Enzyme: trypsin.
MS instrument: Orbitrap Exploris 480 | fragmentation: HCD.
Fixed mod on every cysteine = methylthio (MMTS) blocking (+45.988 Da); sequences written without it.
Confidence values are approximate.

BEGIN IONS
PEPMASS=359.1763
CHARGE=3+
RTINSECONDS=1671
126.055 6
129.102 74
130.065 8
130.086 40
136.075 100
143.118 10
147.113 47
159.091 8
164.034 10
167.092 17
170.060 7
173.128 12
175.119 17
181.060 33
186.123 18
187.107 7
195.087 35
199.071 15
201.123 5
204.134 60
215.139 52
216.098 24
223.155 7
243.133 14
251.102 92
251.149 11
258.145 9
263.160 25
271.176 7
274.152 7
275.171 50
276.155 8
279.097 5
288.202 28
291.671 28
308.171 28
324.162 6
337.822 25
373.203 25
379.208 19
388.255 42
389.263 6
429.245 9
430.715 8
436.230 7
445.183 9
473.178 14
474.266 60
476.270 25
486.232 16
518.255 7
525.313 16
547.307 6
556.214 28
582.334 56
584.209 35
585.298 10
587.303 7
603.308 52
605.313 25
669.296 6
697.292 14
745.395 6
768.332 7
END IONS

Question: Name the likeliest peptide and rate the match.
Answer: SQDYGHLAGK
Estimated confidence: 0.99
Runners-up: none found

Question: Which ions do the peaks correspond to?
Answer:
147.113	y1+
204.134	y2+
275.171	y3+
388.255	y4+
525.313	y5+
263.160	y5++
582.334	y6+
291.671	y6++
745.395	y7+
373.203	y7++
430.715	y8++
216.098	b2+
129.102	y1-H2O+
130.086	y1-NH3+
186.123	y2-H2O+
187.107	y2-NH3+
258.145	y3-NH3+
486.232	y9-NH3++
199.071	b2-NH3+
308.171	internal-GHL
379.208	internal-GHLA
473.178	internal-DYGH
136.075	imm Y